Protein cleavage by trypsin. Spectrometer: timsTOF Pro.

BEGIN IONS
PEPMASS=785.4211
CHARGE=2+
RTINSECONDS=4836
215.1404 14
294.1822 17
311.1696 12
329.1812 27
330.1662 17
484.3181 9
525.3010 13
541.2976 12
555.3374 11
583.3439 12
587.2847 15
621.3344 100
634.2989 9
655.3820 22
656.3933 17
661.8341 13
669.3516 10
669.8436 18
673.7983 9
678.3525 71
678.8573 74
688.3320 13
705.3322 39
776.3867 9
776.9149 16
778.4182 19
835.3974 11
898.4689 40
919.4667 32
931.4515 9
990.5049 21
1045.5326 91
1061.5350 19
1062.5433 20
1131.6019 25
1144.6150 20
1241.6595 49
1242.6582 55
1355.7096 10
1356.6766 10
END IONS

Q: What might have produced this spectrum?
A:
1) TLNPVFNETFIFK (high, 99%)

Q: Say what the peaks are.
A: b2 (215.1404); y2 (294.1822); b3-18 (311.1696); b3 (329.1812); b5 (525.3010); int PVFNE (587.2847); y10^2 (621.3344); y5 (655.3820); y11-18^2 (669.3516); y11-17^2 (669.8436); y11^2 (678.3525); y11^2 13C (678.8573); int PVFNET (688.3320); p-17^2 (776.9149); y7 (898.4689); y8 (1045.5326); y9 (1144.6150); y10 (1241.6595); y10 13C (1242.6582); y11 (1355.7096)

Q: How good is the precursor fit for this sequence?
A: The error is +2.4 ppm, given a calculated m/z of 785.4192.

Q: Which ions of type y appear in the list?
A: y2, y5, y7, y8, y9, y10 and y11.

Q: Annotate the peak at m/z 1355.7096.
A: Ion y11 is the peak at m/z 1355.7096: the last 11 residues (NPVFNETFIFK), charge 1+.

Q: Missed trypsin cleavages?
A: The peptide contains none.